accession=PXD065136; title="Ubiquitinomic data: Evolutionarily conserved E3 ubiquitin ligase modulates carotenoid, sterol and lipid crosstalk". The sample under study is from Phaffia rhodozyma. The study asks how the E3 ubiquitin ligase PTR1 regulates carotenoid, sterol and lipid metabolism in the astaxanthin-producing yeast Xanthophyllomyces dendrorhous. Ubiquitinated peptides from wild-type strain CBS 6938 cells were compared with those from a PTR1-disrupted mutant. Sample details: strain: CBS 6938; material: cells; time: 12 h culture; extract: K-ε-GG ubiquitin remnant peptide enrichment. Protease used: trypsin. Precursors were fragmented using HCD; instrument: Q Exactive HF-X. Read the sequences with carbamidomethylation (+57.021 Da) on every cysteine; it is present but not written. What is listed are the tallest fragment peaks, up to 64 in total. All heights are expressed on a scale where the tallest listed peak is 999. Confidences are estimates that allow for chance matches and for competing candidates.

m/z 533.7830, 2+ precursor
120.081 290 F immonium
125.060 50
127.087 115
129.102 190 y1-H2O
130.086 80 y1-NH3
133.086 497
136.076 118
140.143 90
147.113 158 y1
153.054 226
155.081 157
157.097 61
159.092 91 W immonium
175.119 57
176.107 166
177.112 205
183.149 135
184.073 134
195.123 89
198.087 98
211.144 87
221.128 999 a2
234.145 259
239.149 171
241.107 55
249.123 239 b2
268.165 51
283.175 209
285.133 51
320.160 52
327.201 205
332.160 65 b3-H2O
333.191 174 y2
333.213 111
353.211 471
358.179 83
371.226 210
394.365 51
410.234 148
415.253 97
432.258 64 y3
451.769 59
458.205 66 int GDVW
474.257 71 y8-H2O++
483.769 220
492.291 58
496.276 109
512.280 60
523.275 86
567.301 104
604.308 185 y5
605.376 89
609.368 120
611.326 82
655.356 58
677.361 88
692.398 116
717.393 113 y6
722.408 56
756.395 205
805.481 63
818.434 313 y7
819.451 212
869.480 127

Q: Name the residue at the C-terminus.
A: Lysine, i.e. K.

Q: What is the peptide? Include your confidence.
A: TFTLGDVWK
Posterior probability: 0.99

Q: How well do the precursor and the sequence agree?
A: With a calculated m/z of 533.7820, the error comes to +1.8 ppm.

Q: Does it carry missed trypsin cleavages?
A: Zero missed sites.